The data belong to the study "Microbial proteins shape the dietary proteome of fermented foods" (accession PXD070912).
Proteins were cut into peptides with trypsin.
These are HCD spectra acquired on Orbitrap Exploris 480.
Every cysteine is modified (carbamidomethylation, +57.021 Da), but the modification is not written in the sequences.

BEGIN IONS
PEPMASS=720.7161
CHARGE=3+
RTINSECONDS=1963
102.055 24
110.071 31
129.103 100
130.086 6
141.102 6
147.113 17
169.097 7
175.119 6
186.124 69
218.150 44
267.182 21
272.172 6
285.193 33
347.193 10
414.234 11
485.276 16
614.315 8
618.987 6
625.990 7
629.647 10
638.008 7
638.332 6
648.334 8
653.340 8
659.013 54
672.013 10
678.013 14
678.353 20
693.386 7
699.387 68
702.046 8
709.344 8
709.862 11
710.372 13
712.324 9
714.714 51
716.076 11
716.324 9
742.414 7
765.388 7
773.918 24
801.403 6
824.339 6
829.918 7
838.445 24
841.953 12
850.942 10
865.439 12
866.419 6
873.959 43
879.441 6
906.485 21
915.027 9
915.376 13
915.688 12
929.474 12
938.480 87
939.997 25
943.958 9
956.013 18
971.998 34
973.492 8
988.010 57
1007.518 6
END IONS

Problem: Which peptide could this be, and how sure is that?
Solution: GKVEAEKARPM(ox)EETKLEAK (confidence 99%)

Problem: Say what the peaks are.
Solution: 129.103: y1-H2O, 938.480: y16 2+, 186.124: b2, 699.387: precursor-CH4SO 3+, 988.010: y17 2+, 659.013: y17 3+, 714.714: precursor-H2O 3+, 218.150: y2, 873.959: y15 2+, 971.998: b17 2+, 285.193: b3, 838.445: y14 2+, 102.055: imm E, 773.918: y13 2+, 906.485: y16-CH4SO 2+, 267.182: b3-H2O, 956.013: y17-CH4SO 2+, 147.113: y1, 485.276: b5, 841.953: y15-CH4SO 2+, 929.474: y16-H2O 2+, 865.439: y15-NH3 2+, 414.234: b4, 850.942: b15 2+, 347.193: y3, 614.315: b6, 625.990: y16 3+, 742.414: b7, 169.097: b2-NH3, 1007.518: b18 2+, 130.086: y1-NH3